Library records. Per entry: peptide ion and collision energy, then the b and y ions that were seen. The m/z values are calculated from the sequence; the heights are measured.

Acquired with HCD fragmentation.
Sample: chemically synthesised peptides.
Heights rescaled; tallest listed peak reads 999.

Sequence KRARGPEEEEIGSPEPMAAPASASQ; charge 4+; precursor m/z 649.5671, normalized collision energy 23
m=147.0764 i=410 = y1
m=234.1084 i=210 = y2
m=305.1456 i=20 = y3
m=392.1776 i=20 = y4
m=480.5794 i=30 = b13³⁺
m=512.9304 i=30 = b14³⁺
m=555.9445 i=130 = b15³⁺
m=560.2675 i=220 = y6
m=588.2955 i=190 = b16³⁺
m=591.7968 i=20 = b10²⁺
m=631.3046 i=120 = y7
m=631.9756 i=80 = b17³⁺
m=655.6547 i=210 = b18³⁺
m=676.8495 i=60 = b12²⁺
m=679.3337 i=240 = b19³⁺
m=702.3417 i=50 = y8
m=711.6846 i=20 = b20³⁺
m=720.3655 i=320 = b13²⁺
m=735.3636 i=40 = b21³⁺
m=764.3743 i=70 = b22³⁺
m=788.0534 i=20 = b23³⁺
m=817.0640 i=80 = b24³⁺
m=823.0554 i=30 = y24³⁺
m=833.4132 i=999 = b15²⁺
m=930.4349 i=70 = y10
m=947.4598 i=40 = b17²⁺
m=982.9784 i=50 = b18²⁺
m=1018.4969 i=210 = b19²⁺

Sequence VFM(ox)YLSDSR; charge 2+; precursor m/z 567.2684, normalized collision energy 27
m=175.1190 i=20 = y1
m=247.1441 i=390 = b2
m=262.1510 i=559 = y2
m=377.1779 i=90 = y3
m=394.1795 i=360 = b3
m=444.2000 i=370 = y7²⁺
m=464.2100 i=519 = y4
m=517.7342 i=490 = y8²⁺
m=557.2429 i=80 = b4
m=577.2940 i=500 = y5
m=670.3269 i=40 = b5
m=740.3574 i=999 = y6
m=887.3928 i=679 = y7
m=1034.4612 i=80 = y8

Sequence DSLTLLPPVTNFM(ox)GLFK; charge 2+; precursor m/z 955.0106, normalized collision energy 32
m=203.0663 i=90 = b2
m=294.1812 i=150 = y2
m=316.1503 i=140 = b3
m=417.1980 i=300 = b4
m=464.2867 i=40 = y4
m=530.2820 i=220 = b5
m=611.3221 i=50 = y5
m=633.8312 i=430 = y11²⁺
m=643.3661 i=50 = b6
m=973.4811 i=180 = y8
m=1169.6023 i=90 = y10
m=1266.6552 i=999 = y11
m=1379.7391 i=40 = y12

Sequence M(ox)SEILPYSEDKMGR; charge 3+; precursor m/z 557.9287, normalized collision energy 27
m=175.1190 i=40 = y1
m=235.0747 i=150 = b2
m=246.1416 i=20 = y4²⁺
m=303.6550 i=30 = y5²⁺
m=363.1809 i=20 = y3
m=364.1173 i=100 = b3
m=411.6924 i=30 = y7²⁺
m=477.2014 i=50 = b4
m=491.2759 i=40 = y4
m=493.2240 i=30 = y8²⁺
m=541.7504 i=999 = y9²⁺
m=590.2854 i=40 = b5
m=598.2924 i=470 = y10²⁺
m=606.3028 i=120 = y5
m=654.8345 i=170 = y11²⁺
m=687.3382 i=20 = b6
m=719.3558 i=120 = y12²⁺
m=735.3454 i=30 = y6
m=762.8718 i=110 = y13²⁺
m=822.3774 i=80 = y7
m=985.4407 i=50 = y8
m=1082.4935 i=190 = y9
m=1195.5776 i=10 = y10

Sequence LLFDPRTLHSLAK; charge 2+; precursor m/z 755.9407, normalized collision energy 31
m=147.1128 i=80 = y1
m=218.1499 i=150 = y2
m=227.1754 i=190 = b2
m=331.2340 i=70 = y3
m=374.2438 i=20 = b3
m=418.2660 i=120 = y4
m=489.2708 i=90 = b4
m=511.8089 i=999 = y9²⁺
m=547.3113 i=110 = b9²⁺
m=555.3250 i=30 = y5
m=569.3224 i=20 = y10²⁺
m=590.8273 i=260 = b10²⁺
m=642.8566 i=40 = y11²⁺
m=647.3693 i=90 = b11²⁺
m=682.8879 i=150 = b12²⁺
m=699.3986 i=40 = y12²⁺
m=769.4567 i=10 = y7
m=956.5564 i=50 = b8
m=1022.6105 i=230 = y9
m=1093.6152 i=50 = b9
m=1137.6375 i=20 = y10
m=1180.6473 i=30 = b10
m=1284.7059 i=20 = y11
m=1293.7313 i=30 = b11
m=1364.7686 i=20 = b12